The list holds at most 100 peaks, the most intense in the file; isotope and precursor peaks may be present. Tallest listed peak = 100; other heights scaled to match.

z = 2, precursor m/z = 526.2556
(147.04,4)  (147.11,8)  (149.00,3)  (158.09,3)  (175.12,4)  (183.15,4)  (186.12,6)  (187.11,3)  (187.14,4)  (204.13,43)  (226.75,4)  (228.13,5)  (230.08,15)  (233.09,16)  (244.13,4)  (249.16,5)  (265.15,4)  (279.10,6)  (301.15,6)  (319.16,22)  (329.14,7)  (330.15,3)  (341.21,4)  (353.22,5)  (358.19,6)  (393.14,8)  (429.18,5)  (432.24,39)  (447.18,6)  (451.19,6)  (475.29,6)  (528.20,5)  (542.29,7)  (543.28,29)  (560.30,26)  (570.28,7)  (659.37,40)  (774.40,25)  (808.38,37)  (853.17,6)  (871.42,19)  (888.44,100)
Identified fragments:
147.11,y1
186.12,y2-H2O
187.11,y2-NH3
204.13,y2
228.13,internal VQ
230.08,internal ND
301.15,y3-H2O
319.16,y3
329.14,internal NDV
393.14,b3
432.24,y4
542.29,y5-H2O
543.28,y5-NH3
560.30,y5
659.37,y6
774.40,y7
871.42,y8-NH3
888.44,y8
Best match: YNDVQLDGK
Confidence in the match: 99%
Also possible: none
Modified residues: none
Molecular formula: C45H70N12O17
Mass error: -1.5 ppm
Backbone bonds with an ion: 8 of 8
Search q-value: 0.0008
Measured neutral mass: 1050.497 Da

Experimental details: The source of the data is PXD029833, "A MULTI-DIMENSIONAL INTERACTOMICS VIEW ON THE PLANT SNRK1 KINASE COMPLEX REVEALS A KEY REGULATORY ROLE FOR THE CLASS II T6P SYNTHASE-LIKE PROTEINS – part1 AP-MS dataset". Sample from Arabidopsis thaliana. The study maps the protein interaction landscape of the plant SnRK1 kinase complex in Arabidopsis. This part holds affinity purification–mass spectrometry runs of GSrhino-tagged SnRK1 subunits and interactors, expressed in cell cultures or seedlings, with some experiments using DSP cross-linking or digitonin. The digest was prepared with trypsin.